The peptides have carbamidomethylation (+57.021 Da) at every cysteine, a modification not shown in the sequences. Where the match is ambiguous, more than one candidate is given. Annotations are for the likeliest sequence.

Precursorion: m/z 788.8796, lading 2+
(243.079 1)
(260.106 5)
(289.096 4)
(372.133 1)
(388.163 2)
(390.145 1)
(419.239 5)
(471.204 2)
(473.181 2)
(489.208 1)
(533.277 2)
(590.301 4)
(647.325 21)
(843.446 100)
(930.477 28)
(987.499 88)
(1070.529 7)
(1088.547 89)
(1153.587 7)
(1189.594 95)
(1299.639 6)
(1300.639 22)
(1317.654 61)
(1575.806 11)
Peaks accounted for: y3 (419.24); y4 (533.28); y5 (590.30); y6 (647.33); y8 (843.45); y9 (930.48); y10 (987.50); y11 (1088.55); y12 (1189.59); y13 (1317.65); b2 (260.11); b3 (388.16); b4 (489.21); y11-H2O (1070.53); y13-H2O (1299.64); b4-H2O (471.20); CQ internal (289.10); CQT-H2O internal (372.13); CQT internal (390.15)
Best hit: VCQTTGSPVGGNPFR - 99%
Modifications: only the fixed ones
Formula: C66H105N21O22S
Calculated monoisotopic mass: 1575.7464 Da
Precursor error: -1.1 ppm
Matched intensity: 92%
Bond coverage: 10 of 14
Source protein: Uncharacterized protein (LOC112278633, A0A2K1I9Q9)
Position in protein: 124-138
Precursor neutral mass: 1575.745 Da
Residues the ladder does not order: V1-C2, P8-V9, P13-R15

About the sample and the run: Species of origin: Physcomitrium patens. Digestion was done with trypsin. Data acquired on LTQ Orbitrap Velos.